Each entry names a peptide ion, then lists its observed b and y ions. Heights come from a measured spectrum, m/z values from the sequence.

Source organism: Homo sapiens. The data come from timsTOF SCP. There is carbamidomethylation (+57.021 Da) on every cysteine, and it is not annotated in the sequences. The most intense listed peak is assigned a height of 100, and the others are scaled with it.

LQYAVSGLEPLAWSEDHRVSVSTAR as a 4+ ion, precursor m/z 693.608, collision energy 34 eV
242.15;56.8 "b2"
405.21;55.5 "b3"
476.25;66.5 "b4"
506.79;100.0 "y9++"
575.32;15.1 "b5"
628.82;51.4 "y11++"
662.35;37.7 "b6"
672.34;61.6 "y12++"
800.89;38.4 "y14++"
857.44;56.8 "y15++"
905.96;67.1 "y16++"
1099.05;76.0 "y20++"

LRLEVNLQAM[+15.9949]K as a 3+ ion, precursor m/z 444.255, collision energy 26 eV
365.19;32.5 "y3"
383.28;39.1 "b3"
419.76;74.1 "b7++"
493.24;32.0 "y4"
512.32;100.0 "b4"
611.39;31.0 "b5"
720.37;26.9 "y6"
725.43;37.1 "b6"
838.51;25.4 "b7"

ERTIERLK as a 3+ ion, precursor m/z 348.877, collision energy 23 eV
286.15;49.7 "b2"
387.20;68.8 "b3"
393.22;52.0 "b6++"
416.30;84.4 "y3"
500.28;41.0 "b4"
545.34;100.0 "y4"
629.33;71.1 "b5"
658.42;44.5 "y5"

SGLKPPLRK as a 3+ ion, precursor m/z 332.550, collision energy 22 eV
303.21;53.6 "y2"
513.35;60.9 "y4"
580.35;59.1 "b6"
610.40;100.0 "y5"
738.50;66.4 "y6"